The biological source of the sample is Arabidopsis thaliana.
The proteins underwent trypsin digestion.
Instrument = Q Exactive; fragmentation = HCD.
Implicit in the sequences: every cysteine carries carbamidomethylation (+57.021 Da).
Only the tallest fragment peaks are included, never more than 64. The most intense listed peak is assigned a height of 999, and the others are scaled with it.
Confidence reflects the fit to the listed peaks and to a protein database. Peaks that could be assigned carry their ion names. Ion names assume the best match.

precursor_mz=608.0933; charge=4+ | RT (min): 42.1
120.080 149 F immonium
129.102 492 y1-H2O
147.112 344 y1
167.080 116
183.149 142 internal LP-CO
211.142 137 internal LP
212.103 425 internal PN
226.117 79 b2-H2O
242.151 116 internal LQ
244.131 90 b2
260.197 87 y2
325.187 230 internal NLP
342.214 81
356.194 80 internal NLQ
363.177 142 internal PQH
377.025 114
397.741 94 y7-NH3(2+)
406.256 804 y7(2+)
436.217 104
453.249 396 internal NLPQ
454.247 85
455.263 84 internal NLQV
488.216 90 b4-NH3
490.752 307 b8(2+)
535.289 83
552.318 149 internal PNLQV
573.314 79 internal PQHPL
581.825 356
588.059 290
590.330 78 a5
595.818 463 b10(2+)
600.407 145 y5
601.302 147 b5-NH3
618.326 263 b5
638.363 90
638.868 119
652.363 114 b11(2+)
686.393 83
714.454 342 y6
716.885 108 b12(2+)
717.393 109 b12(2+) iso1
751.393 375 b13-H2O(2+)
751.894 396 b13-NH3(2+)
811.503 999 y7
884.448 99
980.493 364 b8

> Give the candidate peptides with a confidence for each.
KDFNLPQHPLIESVPNLQVIK
Certainty: confident
Could also be: none

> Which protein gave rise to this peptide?
Small ribosomal subunit protein eS10y (RPS10B, Q9FFS8), residues 25 to 45.